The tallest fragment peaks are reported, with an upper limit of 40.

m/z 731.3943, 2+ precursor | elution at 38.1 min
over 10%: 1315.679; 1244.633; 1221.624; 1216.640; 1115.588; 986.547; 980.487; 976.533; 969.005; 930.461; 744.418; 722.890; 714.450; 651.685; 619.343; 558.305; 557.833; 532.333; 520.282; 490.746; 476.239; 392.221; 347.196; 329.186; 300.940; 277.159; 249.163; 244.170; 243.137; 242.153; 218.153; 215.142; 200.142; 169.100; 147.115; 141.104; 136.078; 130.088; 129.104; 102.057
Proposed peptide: YIVRPDIEEEAK (0.99)
Modified residues: none; Backbone bonds with an ion: 7 of 11; Protein: Small ribosomal subunit protein bS6 (rpsF, A0A1D2L7S2); Position in protein: 8-19; Specificity: one end was not made by the enzyme; Order not fixed by the main ion series: Y1-I2, V3-R4, P5-D6, I7-E8
Peak identities:
* 102.057 = Imm-E
* 129.104 = y1-H2O
* 130.088 = y1-NH3
* 136.078 = Imm-Y
* 147.115 = y1
* 200.142 = y2-H2O
* 215.142 = int(IE-CO)
* 218.153 = y2
* 243.137 = int(IE)
* 249.163 = a2
* 277.159 = b2
* 329.186 = y3-H2O
* 347.196 = y3
* 476.239 = y4
* 532.333 = b4
* 558.305 = b9 2+
* 744.418 = b6
* 930.461 = y8
* 986.547 = b8
* 1115.588 = b9
* 1216.640 = a10
* 1244.633 = b10
* 1315.679 = b11

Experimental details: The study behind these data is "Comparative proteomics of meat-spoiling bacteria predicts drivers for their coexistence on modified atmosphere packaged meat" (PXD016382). Experimental condition: material: bacterial cells; medium: meat simulation medium; time: exponential growth phase. Digest: trypsin. Instrument: Q Exactive HF-X (fragmentation by HCD).